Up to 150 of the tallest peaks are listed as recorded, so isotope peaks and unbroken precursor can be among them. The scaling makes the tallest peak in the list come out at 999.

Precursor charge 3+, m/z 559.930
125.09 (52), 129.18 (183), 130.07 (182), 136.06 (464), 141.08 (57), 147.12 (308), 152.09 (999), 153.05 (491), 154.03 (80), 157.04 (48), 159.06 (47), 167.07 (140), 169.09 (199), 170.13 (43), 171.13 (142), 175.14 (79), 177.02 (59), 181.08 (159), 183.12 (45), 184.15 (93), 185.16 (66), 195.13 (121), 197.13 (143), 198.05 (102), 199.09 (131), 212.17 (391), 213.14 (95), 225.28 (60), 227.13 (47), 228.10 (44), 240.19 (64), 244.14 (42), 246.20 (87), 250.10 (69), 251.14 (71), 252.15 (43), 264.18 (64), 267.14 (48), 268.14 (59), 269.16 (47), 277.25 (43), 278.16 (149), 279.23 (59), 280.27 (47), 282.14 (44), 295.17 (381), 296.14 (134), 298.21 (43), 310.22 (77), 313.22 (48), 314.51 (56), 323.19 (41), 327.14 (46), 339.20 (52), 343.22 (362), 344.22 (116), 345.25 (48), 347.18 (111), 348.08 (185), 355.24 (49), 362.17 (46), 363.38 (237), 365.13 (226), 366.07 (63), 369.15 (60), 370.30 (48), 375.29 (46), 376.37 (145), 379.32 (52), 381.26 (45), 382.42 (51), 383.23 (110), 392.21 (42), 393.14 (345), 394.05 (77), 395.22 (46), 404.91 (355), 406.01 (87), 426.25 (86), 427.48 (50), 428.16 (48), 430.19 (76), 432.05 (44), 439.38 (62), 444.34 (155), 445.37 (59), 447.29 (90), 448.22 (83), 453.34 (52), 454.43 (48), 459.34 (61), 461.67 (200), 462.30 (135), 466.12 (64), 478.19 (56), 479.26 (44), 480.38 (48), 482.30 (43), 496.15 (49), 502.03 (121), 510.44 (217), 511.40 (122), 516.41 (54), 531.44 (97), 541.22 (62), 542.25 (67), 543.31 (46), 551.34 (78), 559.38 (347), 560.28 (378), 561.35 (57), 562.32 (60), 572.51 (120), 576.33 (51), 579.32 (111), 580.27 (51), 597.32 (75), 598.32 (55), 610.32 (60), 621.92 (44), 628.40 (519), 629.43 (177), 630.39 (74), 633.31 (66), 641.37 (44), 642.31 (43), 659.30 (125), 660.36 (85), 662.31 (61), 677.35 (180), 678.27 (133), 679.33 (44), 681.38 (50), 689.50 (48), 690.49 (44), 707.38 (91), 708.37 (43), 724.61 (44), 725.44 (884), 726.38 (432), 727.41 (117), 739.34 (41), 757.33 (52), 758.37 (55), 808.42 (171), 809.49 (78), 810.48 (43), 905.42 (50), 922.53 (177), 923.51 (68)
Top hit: QS[+79.9663]PS[+79.9663]PKHPKPSTVK (prob. 95%)
Elemental formula: C67H114N20O26P2
Share of listed intensity explained: 15%
Cleavages seen: 8 of 13
Protein match: Microtubule-associated serine/threonine-protein kinase 4 (Mast4, Q811L6)
Residues: 2328-2341
Species: Mus musculus
Measured neutral mass: 1676.768 Da
Order taken from the database: Q1-P3, S4-K6, P10-S11
Assignments:
- y1, 147.12
- y2, 246.20
- y3, 347.18
- y5, 531.44
- y6, 659.30
- y8^2+, 447.29
- b3, 393.14
- b7, 922.53
- b8^2+, 510.44
- y1-H2O, 129.18
- b2-H2O, 278.16
- b3-H3PO4, 295.17
- a3, 365.13
- b3 iso1, 394.05
- b7 iso1, 923.51

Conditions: The sample material stems from Mus musculus. The instrument was Orbitrap Fusion Lumos. MS2 resolution: low (0.5 m/z tolerance).